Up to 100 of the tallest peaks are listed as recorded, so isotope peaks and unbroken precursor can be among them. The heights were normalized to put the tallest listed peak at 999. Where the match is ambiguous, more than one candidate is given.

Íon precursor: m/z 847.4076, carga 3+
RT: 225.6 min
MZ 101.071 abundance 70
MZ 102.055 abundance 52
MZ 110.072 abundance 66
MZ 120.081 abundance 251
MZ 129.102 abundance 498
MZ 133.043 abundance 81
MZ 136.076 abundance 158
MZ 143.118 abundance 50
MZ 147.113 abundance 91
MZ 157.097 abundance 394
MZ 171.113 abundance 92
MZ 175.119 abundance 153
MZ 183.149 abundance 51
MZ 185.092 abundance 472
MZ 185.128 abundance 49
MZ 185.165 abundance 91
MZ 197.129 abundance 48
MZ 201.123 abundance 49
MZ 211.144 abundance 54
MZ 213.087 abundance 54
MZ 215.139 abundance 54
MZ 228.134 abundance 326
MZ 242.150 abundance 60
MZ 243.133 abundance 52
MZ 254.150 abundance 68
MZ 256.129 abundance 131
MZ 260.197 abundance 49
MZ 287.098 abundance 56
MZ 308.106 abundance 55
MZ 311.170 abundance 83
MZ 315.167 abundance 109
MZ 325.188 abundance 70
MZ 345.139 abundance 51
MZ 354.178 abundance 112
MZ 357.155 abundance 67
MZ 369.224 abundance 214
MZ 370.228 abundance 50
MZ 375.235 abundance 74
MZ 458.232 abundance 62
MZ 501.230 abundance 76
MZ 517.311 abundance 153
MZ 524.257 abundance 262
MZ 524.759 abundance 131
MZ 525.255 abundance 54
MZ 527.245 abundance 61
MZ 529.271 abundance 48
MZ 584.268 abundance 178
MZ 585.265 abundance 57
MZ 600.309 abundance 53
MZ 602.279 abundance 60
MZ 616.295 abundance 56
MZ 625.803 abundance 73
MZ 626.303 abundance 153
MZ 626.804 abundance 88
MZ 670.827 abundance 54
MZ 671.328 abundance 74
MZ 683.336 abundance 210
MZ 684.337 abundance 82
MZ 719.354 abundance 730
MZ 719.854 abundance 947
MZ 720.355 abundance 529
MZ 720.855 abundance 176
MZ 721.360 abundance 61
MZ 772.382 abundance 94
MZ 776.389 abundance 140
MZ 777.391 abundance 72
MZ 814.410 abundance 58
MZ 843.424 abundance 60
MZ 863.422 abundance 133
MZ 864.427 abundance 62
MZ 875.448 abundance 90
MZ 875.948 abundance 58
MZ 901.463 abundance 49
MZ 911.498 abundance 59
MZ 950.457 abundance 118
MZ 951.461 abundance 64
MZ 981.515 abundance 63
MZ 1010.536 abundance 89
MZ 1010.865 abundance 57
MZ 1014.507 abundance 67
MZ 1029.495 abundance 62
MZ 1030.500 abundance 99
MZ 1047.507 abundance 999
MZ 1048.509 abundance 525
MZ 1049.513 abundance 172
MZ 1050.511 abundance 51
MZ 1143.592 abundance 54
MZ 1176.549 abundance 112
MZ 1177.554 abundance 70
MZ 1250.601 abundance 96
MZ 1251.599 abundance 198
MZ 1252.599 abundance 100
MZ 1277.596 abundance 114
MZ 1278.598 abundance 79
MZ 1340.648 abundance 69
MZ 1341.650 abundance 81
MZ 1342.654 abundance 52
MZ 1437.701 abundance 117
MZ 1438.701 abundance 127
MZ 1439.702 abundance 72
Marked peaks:
y1 +R: 175.119
y3 +SI: 375.235
y5 +AA: 517.311
y8 +GSD: 776.389
y9 +S: 863.422
y10 +S: 950.457
y11 +P: 1047.507
y11++: 524.257
y12 +E: 1176.549
y13 +T: 1277.596
b1 +[Carbamyl]-L: 157.097
b2 +A: 228.134
b3 +S: 315.167
b5 +GE: 501.230
b6 +T: 602.279
b8 +VA: 772.382
b9 +A: 843.424
y11-H2O: 1029.495
b4-H2O: 354.178
b6-H2O: 584.268
b7-H2O: 683.336
a1: 129.102
int VA-CO: 143.118
int VA: 171.113
int PS: 185.092
int LT-H2O: 197.129
int TV: 201.123
int LT: 215.139
int VAA: 242.150
int FC[Carbamidomethyl]: 308.106
int ASGE: 345.139
Imm-E: 102.055
Imm-F: 120.081
Imm-C(cam): 133.043
y11++ 13C: 524.759
b7-H2O 13C: 684.337
y8 13C: 777.391
y9 13C: 864.427
y10 13C: 951.461
y11 13C: 1048.509
y11 13C2: 1049.513
y11 13C3: 1050.511
y12 13C: 1177.554
y13 13C: 1278.598
Match: [Carbamyl]-LASGETVAAFC[Carbamidomethyl]LTEPSSGSDAASIR, 99%
Modifications: carbamylation on the N-terminus and carbamidomethylation on C11; Calculated monoisotopic mass: 2539.1860 Da; Mass error: +5.9 ppm; Matched intensity: 52%; Source protein: Very long-chain specific acyl-CoA dehydrogenase, mitochondrial (ACADVL, P49748); Residues: 205-229; Neutral mass: 2539.201 Da

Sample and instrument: Biological source: Homo sapiens. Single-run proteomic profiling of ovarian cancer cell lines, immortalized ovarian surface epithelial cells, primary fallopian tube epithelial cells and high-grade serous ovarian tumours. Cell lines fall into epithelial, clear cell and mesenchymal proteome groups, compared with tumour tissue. Conditions of this sample: material: cell line; strain: KURAMOCHI. The proteins were cleaved with trypsin. Tandem mass spectra were obtained by HCD.